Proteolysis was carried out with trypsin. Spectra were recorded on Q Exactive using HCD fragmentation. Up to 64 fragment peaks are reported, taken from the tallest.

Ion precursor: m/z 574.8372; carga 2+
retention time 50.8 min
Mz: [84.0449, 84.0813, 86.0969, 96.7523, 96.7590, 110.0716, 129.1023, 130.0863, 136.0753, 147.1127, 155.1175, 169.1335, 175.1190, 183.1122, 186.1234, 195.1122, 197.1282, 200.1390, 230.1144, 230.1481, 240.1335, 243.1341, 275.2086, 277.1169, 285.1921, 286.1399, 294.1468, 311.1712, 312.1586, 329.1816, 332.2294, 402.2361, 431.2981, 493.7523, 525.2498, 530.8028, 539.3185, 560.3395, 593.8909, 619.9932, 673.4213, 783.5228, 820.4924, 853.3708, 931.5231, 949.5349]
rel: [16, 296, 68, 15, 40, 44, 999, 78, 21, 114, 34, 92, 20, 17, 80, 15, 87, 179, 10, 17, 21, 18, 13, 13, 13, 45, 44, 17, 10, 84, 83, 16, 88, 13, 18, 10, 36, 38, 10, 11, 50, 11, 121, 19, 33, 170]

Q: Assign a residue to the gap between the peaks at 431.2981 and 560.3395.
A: The match is glutamate (E): gap 129.0414, residue mass 129.0426.

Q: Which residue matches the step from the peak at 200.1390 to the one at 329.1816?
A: The residue matching the gap of 129.0426 is glutamate (E), residue mass 129.0426.

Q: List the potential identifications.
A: AKEFIEVGKK (0.99)

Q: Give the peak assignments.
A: 147.1127 = y1; 275.2086 = y2; 332.2294 = y3; 431.2981 = y4; 560.3395 = y5; 673.4213 = y6; 820.4924 = y7; 949.5349 = y8; 539.3185 = y9++; 200.1390 = b2; 329.1816 = b3; 129.1023 = y1-H2O; 130.0863 = y1-NH3; 402.2361 = y7-NH3++; 931.5231 = y8-H2O; 530.8028 = y9-NH3++; 183.1122 = b2-NH3; 311.1712 = b3-H2O; 312.1586 = b3-NH3; 285.1921 = VGK internal; 286.1399 = EVG internal; 84.0449 = imm E-H2O; 84.0813 = imm K-NH3; 86.0969 = imm L/I